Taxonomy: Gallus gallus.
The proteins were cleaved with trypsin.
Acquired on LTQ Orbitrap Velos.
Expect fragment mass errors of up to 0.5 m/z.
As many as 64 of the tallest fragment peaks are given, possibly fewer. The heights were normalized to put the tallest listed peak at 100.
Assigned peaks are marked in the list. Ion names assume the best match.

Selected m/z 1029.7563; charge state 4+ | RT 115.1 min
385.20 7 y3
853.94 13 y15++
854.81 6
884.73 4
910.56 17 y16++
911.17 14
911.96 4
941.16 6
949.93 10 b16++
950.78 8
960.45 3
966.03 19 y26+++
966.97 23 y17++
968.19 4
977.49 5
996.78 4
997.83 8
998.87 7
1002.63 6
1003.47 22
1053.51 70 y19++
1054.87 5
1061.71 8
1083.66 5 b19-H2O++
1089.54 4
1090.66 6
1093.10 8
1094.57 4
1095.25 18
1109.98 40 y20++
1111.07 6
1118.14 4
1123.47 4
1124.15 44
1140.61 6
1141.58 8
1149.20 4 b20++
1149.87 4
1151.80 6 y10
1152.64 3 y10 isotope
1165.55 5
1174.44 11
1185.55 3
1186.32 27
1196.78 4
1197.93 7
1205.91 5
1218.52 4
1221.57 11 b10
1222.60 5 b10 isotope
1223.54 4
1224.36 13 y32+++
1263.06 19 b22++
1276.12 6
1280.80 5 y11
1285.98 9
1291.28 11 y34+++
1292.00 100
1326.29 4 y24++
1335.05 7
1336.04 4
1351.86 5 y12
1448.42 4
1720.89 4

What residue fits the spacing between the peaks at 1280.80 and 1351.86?
The difference is 71.06, which corresponds to alanine (A), residue mass 71.04.

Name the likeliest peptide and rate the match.
LMSDDWSTERPFTGFQLGDILNIQAEVSTENHVPLR
Certainty: firm, 99%
Competing matches: n/a

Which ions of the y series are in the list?
y3, y10, y11, y12, y15, y16, y17, y19, y20, y24, y26, y32 and y34.

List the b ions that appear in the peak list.
b10, b16, b20 and b22.